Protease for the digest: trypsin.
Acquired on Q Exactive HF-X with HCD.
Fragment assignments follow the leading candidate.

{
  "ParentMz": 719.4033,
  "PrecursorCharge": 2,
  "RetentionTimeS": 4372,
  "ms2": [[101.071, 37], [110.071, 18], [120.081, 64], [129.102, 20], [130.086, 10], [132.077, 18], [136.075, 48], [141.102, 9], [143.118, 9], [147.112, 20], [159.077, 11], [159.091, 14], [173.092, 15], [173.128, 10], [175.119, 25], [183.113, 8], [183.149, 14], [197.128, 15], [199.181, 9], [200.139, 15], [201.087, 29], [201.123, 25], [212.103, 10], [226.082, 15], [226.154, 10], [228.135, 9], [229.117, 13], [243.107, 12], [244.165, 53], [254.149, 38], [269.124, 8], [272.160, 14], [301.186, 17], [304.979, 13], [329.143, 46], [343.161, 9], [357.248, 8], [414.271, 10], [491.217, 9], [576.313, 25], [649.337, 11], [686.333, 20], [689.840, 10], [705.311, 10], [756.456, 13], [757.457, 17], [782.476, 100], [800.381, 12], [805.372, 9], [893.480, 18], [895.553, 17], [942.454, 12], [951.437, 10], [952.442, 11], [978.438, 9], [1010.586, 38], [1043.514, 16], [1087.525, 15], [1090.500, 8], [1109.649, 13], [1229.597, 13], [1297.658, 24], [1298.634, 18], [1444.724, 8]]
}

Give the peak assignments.
101.071	immonium Q
129.102	y1-H2O
130.086	y1-NH3
147.112	y1
173.092	a2
201.087	b2
226.154	y2-H2O
244.165	y2
254.149	GLT-H2O internal
272.160	GLT internal
301.186	y3
329.143	b3
343.161	QVD internal
414.271	y4
782.476	y8
895.553	y9
1010.586	y10
1109.649	y11

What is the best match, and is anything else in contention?
AEQVDIPGLTLGPK
How sure: 99%

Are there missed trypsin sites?
None were missed.

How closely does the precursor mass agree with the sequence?
The error is +3.2 ppm relative to the theoretical m/z of 719.4010.